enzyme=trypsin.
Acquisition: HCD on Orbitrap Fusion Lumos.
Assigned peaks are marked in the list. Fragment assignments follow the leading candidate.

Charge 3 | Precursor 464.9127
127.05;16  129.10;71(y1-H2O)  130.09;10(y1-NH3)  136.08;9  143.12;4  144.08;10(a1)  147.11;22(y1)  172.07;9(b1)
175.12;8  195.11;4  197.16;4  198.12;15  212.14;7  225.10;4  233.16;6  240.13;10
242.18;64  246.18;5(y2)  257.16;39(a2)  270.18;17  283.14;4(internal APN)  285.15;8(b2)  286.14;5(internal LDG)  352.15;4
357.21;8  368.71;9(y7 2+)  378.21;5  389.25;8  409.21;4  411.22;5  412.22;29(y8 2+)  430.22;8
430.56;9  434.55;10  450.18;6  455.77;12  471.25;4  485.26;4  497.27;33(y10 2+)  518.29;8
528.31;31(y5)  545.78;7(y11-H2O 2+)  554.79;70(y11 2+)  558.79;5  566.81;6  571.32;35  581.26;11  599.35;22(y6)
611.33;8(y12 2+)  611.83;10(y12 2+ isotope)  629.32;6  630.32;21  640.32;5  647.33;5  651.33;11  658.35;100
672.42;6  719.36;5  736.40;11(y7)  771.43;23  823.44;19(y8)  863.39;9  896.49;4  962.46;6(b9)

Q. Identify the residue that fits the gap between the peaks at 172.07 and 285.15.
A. Difference 113.08, in line with leucine or isoleucine (L/I) (residue mass 113.08).

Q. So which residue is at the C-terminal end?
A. That is lysine (K).

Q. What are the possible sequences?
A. (cam)-NLDGISHAPNAVK (confidence 0.85) / something else (confidence 0.15)